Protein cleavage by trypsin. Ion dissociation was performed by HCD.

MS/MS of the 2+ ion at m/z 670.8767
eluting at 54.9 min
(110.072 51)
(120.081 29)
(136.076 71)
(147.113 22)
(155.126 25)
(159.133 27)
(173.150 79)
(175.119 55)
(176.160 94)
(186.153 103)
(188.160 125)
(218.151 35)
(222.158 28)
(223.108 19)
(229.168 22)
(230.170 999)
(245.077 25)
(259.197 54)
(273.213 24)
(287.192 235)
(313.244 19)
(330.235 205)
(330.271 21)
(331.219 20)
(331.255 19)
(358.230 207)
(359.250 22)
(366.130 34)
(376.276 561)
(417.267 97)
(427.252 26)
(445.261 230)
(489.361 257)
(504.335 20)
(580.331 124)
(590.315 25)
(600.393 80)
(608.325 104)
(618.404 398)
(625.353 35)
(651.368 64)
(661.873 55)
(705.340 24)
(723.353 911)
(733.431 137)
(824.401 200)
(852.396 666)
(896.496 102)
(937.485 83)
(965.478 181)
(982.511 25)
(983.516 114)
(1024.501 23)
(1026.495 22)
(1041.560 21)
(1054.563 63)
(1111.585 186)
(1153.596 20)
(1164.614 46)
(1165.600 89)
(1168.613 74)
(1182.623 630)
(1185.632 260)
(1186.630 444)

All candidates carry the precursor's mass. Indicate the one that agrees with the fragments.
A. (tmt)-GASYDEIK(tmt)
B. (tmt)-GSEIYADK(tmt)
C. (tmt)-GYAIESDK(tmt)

Option A, (tmt)-GASYDEIK(tmt). Series b and y, matched ions: 13 for A, 4 for B and 4 for C.

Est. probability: 0.99
Labelled peaks: 376.276 (y1), 489.361 (y2), 618.404 (y3), 733.431 (y4), 896.496 (y5), 1054.563 (y7), 287.192 (b1), 358.230 (b2), 445.261 (b3), 608.325 (b4), 723.353 (b5), 852.396 (b6), 965.478 (b7), 359.250 (y1-NH3), 600.393 (y3-H2O), 427.252 (b3-H2O), 590.315 (b4-H2O), 705.340 (b5-H2O), 259.197 (a1), 330.235 (a2), 417.267 (a3), 580.331 (a4), 824.401 (a6), 937.485 (a7), 661.873 (precursor-H2O^2), 245.077 (internal DE), 366.130 (internal SYD), 136.076 (imm Y), 230.170 (tag ion)